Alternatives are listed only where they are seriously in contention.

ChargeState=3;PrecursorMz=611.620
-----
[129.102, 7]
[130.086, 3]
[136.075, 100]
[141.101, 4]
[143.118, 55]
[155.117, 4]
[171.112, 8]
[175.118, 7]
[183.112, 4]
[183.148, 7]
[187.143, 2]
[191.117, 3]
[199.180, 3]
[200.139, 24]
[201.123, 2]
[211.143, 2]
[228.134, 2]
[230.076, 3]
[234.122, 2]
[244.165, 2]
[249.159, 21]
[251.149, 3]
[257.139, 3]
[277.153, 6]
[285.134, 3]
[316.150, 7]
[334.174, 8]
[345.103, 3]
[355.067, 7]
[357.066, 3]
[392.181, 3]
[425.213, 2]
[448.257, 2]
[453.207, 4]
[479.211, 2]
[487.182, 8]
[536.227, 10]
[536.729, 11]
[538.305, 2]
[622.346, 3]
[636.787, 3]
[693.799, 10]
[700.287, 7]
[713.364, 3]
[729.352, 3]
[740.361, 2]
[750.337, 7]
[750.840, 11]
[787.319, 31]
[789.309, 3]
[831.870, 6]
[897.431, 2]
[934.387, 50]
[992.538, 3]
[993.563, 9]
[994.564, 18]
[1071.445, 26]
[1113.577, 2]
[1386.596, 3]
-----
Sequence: GLYLDSLHFSNVYC(mmts)R - confident, 99%
Mods: methylthio (MMTS) blocking on C14; Matched intensity: 75%; Bonds covered: 9 of 14; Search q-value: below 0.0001; Precursor neutral mass: 1831.838 Da; Stretches of unproven order: G1-L2, D5-L7, N11-V12, Y13-C14
Assignments: 136.075 = Imm-Y, 143.118 = a2, 171.112 = b2, 175.118 = y1, 183.112 = int. SL-H2O, 201.123 = int. SL, 249.159 = int. LY-CO, 251.149 = int. LH, 257.139 = int. HF-CO, 277.153 = int. LY, 285.134 = int. HF, 316.150 = int. LDS, 334.174 = b3, 392.181 = int. YLD, 453.207 = int. DSLH, 479.211 = int. YLDS, 487.182 = y3, 536.227 = y8 2+, 536.729 = y8 2+ M+1, 693.799 = y11 2+, 700.287 = y5, 750.337 = y12 2+, 750.840 = y12 2+ M+1, 787.319 = y6, 831.870 = y13 2+, 934.387 = y7, 1071.445 = y8, 1386.596 = y11

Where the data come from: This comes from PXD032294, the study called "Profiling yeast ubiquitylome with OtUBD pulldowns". The sample analysed here came from Saccharomyces cerevisiae. Sample conditions: material: whole cell lysate, affinity pulldown eluate; medium: YPD; time: mid-exponential phase. Proteins were subjected to digestion with trypsin. The data come from Q Exactive.